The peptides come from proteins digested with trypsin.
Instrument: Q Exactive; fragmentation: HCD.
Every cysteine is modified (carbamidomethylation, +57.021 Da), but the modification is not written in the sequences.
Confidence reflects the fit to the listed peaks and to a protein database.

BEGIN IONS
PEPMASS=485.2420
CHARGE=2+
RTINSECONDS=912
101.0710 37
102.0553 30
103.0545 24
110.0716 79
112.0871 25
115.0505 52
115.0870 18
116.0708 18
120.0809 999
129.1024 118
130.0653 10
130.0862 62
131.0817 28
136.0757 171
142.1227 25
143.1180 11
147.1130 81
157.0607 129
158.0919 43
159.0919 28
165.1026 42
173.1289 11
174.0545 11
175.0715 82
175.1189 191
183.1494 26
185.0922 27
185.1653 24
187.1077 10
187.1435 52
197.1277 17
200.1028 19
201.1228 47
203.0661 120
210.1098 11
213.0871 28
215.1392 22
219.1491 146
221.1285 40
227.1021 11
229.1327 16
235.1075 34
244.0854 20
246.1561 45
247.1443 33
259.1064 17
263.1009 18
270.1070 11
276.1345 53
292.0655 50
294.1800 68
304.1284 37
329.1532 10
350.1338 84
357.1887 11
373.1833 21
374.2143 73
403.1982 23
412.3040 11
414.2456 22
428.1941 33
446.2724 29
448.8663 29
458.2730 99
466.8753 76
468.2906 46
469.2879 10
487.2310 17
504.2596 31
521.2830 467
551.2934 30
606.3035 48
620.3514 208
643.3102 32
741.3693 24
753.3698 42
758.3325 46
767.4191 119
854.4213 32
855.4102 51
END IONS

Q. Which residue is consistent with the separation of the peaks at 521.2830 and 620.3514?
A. Gap of 99.0684 observed, consistent with residue mass 99.0684 for valine (V).

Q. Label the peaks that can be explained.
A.
101.0710: Imm-Q
112.0871: Imm-R-NH3
120.0809: Imm-F
158.0919: y1-NH3
175.0715: a2
175.1189: y1
200.1028: int(QA)
203.0661: b2
219.1491: int(FV-CO)
235.1075: int(DF-CO)
246.1561: y2
247.1443: int(FV)
263.1009: int(DF)
276.1345: int(FQ)
350.1338: b3
357.1887: y3-NH3
374.2143: y3
504.2596: y4-NH3
521.2830: y4
620.3514: y5
767.4191: y6

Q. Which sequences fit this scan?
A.
* SDFVFQAR, probability 0.99

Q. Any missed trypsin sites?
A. None.

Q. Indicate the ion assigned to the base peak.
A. For m/z 120.0809, the assignment is Imm-F: the immonium ion of phenylalanine.

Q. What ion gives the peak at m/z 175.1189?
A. The peak at m/z 175.1189 is the ion y1, which here means the last residue (R), charge 1+.